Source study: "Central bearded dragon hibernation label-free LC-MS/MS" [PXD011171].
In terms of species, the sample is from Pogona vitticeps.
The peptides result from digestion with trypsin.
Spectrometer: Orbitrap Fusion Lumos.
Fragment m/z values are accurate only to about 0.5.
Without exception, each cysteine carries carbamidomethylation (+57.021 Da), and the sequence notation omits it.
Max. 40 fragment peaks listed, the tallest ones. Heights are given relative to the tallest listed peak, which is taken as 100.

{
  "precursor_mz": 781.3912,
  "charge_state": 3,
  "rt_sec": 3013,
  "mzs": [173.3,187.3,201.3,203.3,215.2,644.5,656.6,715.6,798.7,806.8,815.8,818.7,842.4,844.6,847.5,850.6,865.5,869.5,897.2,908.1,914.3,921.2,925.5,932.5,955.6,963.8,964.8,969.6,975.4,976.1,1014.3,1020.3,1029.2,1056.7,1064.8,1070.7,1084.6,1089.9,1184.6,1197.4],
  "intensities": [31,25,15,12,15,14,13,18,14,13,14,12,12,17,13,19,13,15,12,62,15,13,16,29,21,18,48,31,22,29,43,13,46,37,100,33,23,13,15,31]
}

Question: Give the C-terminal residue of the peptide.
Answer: Serine [S].

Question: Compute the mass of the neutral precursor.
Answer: With 1.00728 as the proton mass, (m/z − 1.00728) × 3 = 2341.152 Da.

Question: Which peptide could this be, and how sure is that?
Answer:
- TLAEINANRADAEEEAATRIPS (secure, 99%)

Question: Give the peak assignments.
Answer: y2 = 203.3 | y6 = 644.5 | y7 = 715.6 | y8 = 844.6 | y15++ = 815.8 | y17++ = 908.1 | y18++ = 964.8 | y19++ = 1029.2 | y20++ = 1064.8 | b2 = 215.2 | b19++ = 1014.3 | b20++ = 1070.7 | y10-H2O = 1084.6 | y19-H2O++ = 1020.3 | a2 = 187.3